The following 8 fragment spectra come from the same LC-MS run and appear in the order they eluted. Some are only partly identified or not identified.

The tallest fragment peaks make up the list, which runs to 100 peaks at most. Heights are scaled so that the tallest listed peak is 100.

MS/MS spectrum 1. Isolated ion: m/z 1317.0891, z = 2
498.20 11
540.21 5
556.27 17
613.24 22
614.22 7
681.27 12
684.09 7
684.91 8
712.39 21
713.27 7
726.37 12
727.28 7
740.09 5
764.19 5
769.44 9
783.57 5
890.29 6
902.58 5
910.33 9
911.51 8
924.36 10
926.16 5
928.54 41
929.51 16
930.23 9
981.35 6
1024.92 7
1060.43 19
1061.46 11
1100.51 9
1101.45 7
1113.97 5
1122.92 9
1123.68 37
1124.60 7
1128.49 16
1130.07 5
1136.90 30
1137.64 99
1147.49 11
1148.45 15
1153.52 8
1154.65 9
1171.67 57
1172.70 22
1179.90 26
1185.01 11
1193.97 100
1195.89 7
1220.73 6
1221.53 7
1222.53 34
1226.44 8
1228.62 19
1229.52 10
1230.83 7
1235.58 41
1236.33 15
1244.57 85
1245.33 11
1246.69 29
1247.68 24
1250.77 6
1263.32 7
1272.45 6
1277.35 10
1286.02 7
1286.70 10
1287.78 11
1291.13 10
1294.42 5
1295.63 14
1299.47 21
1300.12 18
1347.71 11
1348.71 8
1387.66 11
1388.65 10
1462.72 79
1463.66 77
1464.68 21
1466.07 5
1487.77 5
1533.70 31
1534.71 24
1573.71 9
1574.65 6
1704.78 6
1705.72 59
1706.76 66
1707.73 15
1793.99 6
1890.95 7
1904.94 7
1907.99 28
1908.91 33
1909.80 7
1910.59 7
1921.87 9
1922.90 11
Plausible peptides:
1. (+229.16)-YYGVGC(+57.02)MSVTDAGDSDIDHLTQ (99%)
Calculated mass: 2632.1624 Da | Error: +0.5 ppm | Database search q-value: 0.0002 | Residues whose order the peaks leave open: Y1-Y2, G3-V4, G13-D14, S15-D16, I17-D18, H19-L20, T21-Q22
Marked peaks:
| m/z | ion |
|---|---|
| 498.20 | y4 |
| 556.27 | b2 |
| 613.24 | y5 or b3 |
| 712.39 | b4 |
| 713.27 | b4 13C |
| 726.37 | y6 |
| 727.28 | y6 13C |
| 769.44 | b5 |
| 928.54 | y8 |
| 1060.43 | b7 |
| 1061.46 | b7 13C |
| 1100.51 | y10 |
| 1101.45 | y10 13C |
| 1147.49 | b8 |
| 1153.52 | y11-H2O |
| 1171.67 | y11 |
| 1172.70 | y11 13C |
| 1193.97 | b20++ |
| 1228.62 | b9-H2O |
| 1229.52 | b9-H2O 13C |
| 1246.69 | b9 |
| 1247.68 | b9 13C |
| 1286.70 | y12 |
| 1347.71 | b10 |
| 1348.71 | b10 13C |
| 1387.66 | y13 |
| 1388.65 | y13 13C |
| 1462.72 | b11 |
| 1463.66 | b11 13C |
| 1533.70 | b12 |
| 1534.71 | b12 13C |
| 1573.71 | y15 |
| 1574.65 | y15 13C |
| 1704.78 | y16 |
| 1705.72 | b14 |
| 1706.76 | b14 13C |
| 1904.94 | y18-NH3 |
| 1907.99 | b16 |
| 1908.91 | b16 13C |
| 1921.87 | y18 |
| 1922.90 | y18 13C |

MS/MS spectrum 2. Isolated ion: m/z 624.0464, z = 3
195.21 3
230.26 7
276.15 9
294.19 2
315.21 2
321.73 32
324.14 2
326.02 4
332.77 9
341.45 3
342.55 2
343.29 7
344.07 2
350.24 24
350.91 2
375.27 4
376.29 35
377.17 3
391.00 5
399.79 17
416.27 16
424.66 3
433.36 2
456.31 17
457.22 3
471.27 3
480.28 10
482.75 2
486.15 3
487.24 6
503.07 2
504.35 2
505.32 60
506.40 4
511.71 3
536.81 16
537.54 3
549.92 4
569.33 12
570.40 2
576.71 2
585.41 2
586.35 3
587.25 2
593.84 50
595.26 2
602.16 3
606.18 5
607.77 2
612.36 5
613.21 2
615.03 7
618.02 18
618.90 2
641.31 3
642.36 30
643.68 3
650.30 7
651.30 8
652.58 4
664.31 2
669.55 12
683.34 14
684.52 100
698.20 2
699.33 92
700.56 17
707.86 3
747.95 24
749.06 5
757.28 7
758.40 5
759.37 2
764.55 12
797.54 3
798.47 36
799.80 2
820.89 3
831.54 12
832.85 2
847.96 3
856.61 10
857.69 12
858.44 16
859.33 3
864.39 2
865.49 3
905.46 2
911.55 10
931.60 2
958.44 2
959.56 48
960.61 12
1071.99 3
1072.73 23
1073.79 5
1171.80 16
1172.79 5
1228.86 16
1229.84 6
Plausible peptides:
1. (+229.16)-ILLDFQLVGHEK(+229.16) (99%)
Calculated mass: 1869.1130 Da | Error: +2.4 ppm | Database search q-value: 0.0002 | Residues whose order the peaks leave open: none
Marked peaks:
| m/z | ion |
|---|---|
| 321.73 | y3++ |
| 343.29 | b1 |
| 350.24 | y4++ |
| 376.29 | y1 |
| 377.17 | y1 13C |
| 399.79 | y5++ |
| 416.27 | b5++ |
| 456.31 | b2 or y6++ |
| 480.28 | b6++ |
| 505.32 | y2 |
| 506.40 | y2 13C |
| 536.81 | b7++ |
| 569.33 | b3 |
| 570.40 | b3 13C |
| 586.35 | b8++ |
| 593.84 | y8++ |
| 615.03 | b9++ |
| 618.02 | precursor-H2O+++ |
| 642.36 | y3 |
| 683.34 | b10++ |
| 684.52 | b4 |
| 699.33 | y4 |
| 707.86 | y10++ |
| 747.95 | b11++ |
| 764.55 | y11++ |
| 798.47 | y5 |
| 831.54 | b5 |
| 911.55 | y6 |
| 959.56 | b6 |
| 960.61 | b6 13C |
| 1072.73 | b7 |
| 1073.79 | b7 13C |
| 1171.80 | b8 |
| 1172.79 | b8 13C |
| 1228.86 | b9 |
| 1229.84 | b9 13C |

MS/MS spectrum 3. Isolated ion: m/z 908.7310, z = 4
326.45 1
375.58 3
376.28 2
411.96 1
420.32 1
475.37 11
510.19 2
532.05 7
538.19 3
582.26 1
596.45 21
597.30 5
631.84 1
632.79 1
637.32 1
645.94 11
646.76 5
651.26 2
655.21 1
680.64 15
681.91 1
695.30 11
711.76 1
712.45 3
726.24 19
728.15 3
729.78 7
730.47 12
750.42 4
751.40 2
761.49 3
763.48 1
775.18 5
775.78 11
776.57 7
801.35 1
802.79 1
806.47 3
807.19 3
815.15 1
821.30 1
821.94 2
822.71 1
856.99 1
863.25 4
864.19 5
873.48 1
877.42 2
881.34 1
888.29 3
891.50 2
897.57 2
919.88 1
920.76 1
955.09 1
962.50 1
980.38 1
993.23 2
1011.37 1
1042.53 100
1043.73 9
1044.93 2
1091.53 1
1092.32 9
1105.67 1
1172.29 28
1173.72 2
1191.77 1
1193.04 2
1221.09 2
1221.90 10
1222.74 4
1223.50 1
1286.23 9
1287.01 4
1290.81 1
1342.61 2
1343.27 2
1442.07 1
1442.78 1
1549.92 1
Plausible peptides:
1. (+229.16)-GNHIVAQLEVC(+57.02)VPFLNPNEQVGVIGESGNRR (99%)
Calculated mass: 3630.8892 Da | Error: +1.6 ppm | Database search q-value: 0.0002 | Residues whose order the peaks leave open: G1-H3, A6-Q7, L8-E9, P13-N16, P17-V23, I24-R31
Marked peaks:
| m/z | ion |
|---|---|
| 475.37 | b7++ |
| 538.19 | b3 |
| 596.45 | b9++ |
| 645.94 | b10++ |
| 651.26 | b4 |
| 695.30 | y19+++ |
| 726.24 | b11++ |
| 728.15 | y20+++ |
| 750.42 | b5 |
| 751.40 | b5 13C |
| 806.47 | y15++ |
| 888.29 | y8 |
| 1042.53 | y19++ |
| 1173.72 | b9-H2O |

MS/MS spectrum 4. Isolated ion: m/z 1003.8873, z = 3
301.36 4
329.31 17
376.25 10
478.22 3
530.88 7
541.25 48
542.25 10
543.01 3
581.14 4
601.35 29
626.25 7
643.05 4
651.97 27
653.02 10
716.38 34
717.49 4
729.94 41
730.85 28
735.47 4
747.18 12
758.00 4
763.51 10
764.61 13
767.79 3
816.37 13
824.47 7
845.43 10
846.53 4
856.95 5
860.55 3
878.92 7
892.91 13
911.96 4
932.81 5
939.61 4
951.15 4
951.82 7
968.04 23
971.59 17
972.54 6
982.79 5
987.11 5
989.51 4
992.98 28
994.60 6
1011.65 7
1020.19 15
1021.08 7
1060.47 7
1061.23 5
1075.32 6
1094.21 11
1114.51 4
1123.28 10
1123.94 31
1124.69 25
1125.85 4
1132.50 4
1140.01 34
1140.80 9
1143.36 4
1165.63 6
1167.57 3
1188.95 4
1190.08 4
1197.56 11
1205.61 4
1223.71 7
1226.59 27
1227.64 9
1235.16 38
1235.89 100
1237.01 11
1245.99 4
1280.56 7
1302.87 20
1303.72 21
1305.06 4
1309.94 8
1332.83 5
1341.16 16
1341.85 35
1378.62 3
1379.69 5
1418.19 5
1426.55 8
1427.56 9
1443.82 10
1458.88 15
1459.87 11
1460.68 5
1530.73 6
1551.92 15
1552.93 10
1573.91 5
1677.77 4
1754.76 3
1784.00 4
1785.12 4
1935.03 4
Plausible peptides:
1. (+229.16)-VPDPSVFPASPIDGVPTK(+229.16)PQEAFR (99%)
Calculated mass: 3008.6377 Da | Error: +0.8 ppm | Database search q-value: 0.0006 | Residues whose order the peaks leave open: P2-D3, P4-S5, P8-S10, P11-I12, G14-V15, T17-K18, P19-R24
Marked peaks:
| m/z | ion |
|---|---|
| 301.36 | a1 |
| 329.31 | b1 |
| 376.25 | y3-NH3 |
| 541.25 | b3 |
| 542.25 | b3 13C |
| 651.97 | y9++ |
| 747.18 | y6 |
| 824.47 | b6 |
| 845.43 | b15-H2O++ |
| 892.91 | y14++ |
| 971.59 | b7 or y16++ |
| 1020.19 | y17++ |
| 1123.28 | b18-H2O++ |
| 1143.36 | y19++ |
| 1205.61 | y8 |
| 1226.59 | b10 |
| 1227.64 | b10 13C |
| 1235.16 | y21++ |
| 1302.87 | y9 |
| 1303.72 | y9 13C |
| 1341.16 | y23++ |
| 1458.88 | y11 |
| 1459.87 | y11 13C |
| 1551.92 | b13 |
| 1552.93 | b13 13C |
| 1573.91 | y12 |
| 1784.00 | y14 |
| 1785.12 | y14 13C |

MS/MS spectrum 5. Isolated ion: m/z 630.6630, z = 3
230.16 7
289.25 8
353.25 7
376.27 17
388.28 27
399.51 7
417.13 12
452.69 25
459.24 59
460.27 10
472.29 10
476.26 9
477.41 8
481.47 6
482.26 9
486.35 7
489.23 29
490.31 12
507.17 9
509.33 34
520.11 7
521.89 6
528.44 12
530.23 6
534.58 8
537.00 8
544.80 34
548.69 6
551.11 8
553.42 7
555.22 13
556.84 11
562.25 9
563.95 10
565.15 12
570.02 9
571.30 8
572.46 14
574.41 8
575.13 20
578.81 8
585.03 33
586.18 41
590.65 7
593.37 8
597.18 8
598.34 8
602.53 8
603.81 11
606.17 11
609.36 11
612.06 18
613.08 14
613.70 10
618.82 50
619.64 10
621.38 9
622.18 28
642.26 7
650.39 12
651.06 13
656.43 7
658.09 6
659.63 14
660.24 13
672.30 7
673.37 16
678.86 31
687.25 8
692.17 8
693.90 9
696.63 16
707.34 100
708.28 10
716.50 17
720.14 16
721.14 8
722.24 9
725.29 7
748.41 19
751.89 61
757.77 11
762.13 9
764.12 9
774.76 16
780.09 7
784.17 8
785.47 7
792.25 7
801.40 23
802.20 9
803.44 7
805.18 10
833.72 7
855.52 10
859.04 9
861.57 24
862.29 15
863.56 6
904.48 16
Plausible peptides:
1. (+229.16)-EC(+57.02)WQALAETLAVNR (90%)
Calculated mass: 1888.9668 Da | Error: +0.2 ppm | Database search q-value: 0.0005 | Residues whose order the peaks leave open: E1-W3, Q4-A5, N13-R14
Marked peaks:
| m/z | ion |
|---|---|
| 289.25 | y2 |
| 388.28 | y3 |
| 459.24 | y4 |
| 460.27 | y4 13C |
| 509.33 | b6++ |
| 544.80 | b7++ |
| 572.46 | y5 |
| 593.37 | y11++ |
| 609.36 | b8++ |
| 656.43 | y6-NH3 |
| 673.37 | y6 |
| 687.25 | b3-H2O |
| 707.34 | b10-H2O++ |
| 716.50 | b10++ |
| 751.89 | b11++ |
| 801.40 | b12++ |
| 904.48 | b5 |

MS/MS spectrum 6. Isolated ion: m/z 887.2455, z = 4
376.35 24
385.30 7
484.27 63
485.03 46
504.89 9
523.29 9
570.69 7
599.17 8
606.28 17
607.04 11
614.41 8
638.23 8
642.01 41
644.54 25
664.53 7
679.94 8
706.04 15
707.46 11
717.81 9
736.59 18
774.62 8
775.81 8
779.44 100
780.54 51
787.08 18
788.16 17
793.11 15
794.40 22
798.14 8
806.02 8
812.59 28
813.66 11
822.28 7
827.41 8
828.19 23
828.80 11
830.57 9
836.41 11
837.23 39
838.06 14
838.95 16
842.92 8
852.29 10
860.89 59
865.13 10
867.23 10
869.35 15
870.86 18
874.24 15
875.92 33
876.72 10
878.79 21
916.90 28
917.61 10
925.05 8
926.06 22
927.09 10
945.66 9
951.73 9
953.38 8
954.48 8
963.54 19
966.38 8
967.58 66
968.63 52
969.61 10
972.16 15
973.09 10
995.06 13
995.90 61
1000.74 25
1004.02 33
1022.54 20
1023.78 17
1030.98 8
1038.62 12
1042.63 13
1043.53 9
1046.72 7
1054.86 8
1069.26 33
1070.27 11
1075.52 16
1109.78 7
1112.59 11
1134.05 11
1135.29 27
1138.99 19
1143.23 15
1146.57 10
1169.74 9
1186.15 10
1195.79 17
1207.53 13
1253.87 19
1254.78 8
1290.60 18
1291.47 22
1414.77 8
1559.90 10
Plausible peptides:
1. (+229.16)-IQAAQASQLAAQFPDMVPLGGLAAPPGPATAK(+229.16) (60%)
Marked peaks:
| m/z | ion |
|---|---|
| 376.35 | y1 |
| 484.27 | y8++ |
| 642.01 | b11++ |
| 779.44 | b13++ |
| 812.59 | b6 |
| 813.66 | b6 13C |
| 967.58 | y8 |
| 968.63 | y8 13C |
| 995.06 | y19++ |
| 1000.74 | b17++ |
| 1038.62 | y9 |
| 1109.78 | y10 |

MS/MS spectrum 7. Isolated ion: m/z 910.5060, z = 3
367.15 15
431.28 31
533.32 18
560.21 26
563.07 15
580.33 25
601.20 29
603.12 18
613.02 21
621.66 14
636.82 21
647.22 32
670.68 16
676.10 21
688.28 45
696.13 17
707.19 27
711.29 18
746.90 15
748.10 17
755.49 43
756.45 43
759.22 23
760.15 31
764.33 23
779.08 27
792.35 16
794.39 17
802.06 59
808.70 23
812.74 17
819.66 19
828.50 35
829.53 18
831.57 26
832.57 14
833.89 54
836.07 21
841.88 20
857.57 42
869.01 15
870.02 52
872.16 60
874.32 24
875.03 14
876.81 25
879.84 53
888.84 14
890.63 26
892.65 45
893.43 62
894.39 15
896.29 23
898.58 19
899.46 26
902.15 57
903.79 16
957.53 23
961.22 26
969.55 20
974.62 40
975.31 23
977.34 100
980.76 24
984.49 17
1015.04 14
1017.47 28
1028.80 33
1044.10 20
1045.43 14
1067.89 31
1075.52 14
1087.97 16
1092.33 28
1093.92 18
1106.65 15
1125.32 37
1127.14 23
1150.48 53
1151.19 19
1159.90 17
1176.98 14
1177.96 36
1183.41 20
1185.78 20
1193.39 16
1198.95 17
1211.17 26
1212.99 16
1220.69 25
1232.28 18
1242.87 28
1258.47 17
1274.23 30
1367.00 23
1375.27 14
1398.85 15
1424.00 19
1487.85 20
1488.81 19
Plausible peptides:
1. (+229.16)-SLIGFNLGQLTNPWSLASGLAANR (90%)
Calculated mass: 2728.4863 Da | Error: +3.6 ppm | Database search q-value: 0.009 | Residues whose order the peaks leave open: S1-L7, G8-N12, P13-S15, G19-L20, A22-R24
Marked peaks:
| m/z | ion |
|---|---|
| 431.28 | y4 |
| 601.20 | y6 |
| 621.66 | y12++ |
| 688.28 | y7 |
| 759.22 | y8 |
| 872.16 | y9 |
| 974.62 | b7 |
| 1093.92 | y21++ or b19++ |
| 1150.48 | y22++ or b20++ |
| 1185.78 | b21++ |
| 1487.85 | b12 |
| 1488.81 | b12 13C |

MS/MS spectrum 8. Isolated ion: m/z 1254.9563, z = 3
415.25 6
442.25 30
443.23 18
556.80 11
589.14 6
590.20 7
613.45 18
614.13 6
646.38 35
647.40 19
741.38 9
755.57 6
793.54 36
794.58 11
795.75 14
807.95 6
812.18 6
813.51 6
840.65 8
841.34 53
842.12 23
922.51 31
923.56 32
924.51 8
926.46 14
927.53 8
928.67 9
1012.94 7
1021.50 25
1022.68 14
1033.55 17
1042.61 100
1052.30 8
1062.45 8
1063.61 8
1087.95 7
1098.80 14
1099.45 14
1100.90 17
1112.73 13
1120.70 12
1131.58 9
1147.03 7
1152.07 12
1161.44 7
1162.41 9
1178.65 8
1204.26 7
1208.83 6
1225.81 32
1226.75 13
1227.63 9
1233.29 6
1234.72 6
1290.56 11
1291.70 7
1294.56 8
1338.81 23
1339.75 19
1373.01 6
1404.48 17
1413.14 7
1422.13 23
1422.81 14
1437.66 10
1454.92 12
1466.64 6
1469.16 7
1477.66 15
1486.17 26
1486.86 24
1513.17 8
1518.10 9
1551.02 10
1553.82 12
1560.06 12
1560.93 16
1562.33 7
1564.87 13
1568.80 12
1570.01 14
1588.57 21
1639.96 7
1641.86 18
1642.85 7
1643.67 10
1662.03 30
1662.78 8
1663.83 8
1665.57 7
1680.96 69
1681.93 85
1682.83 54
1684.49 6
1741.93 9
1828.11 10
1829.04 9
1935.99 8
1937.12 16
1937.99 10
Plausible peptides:
1. (+229.16)-QGYYANWILDNLPSASTSSTDEVVEFGFPLGR (99%)
Calculated mass: 3761.8416 Da | Error: +1.5 ppm | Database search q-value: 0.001 | Residues whose order the peaks leave open: Q1-G2, A5-N6, D10-N11, P13-A15, S16-T17, S18-E22, G27-F28, P29-R32
Marked peaks:
| m/z | ion |
|---|---|
| 415.25 | b2 |
| 442.25 | y4 |
| 646.38 | y6 |
| 647.40 | y6 13C |
| 741.38 | b4 |
| 793.54 | y7 |
| 794.58 | y7 13C |
| 841.34 | b12++ |
| 922.51 | y8 |
| 926.46 | b6 |
| 927.53 | b6 13C |
| 1021.50 | y9 |
| 1022.68 | y9 13C |
| 1062.45 | b17++ |
| 1098.80 | y21++ |
| 1112.73 | b7 |
| 1120.70 | y10 |
| 1204.26 | y23-H2O++ |
| 1225.81 | b8 |
| 1226.75 | b8 13C |
| 1338.81 | b9 |
| 1339.75 | b9 13C |
| 1486.17 | b25++ |
| 1639.96 | y15 |
| 1680.96 | b12 |
| 1681.93 | b12 13C |
| 1828.11 | y17 |
| 1829.04 | y17 13C |
| 1935.99 | b15 |

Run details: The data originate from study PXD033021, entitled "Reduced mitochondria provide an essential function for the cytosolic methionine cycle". Biological source: Paratrimastix pyriformis. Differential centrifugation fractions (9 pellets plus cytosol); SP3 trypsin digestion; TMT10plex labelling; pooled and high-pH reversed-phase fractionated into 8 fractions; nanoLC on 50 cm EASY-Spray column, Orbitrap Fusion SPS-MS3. The digestion used trypsin. Fragmentation: CID; instrument: Orbitrap Fusion. The fragment scans are low resolution (about ±0.5 m/z).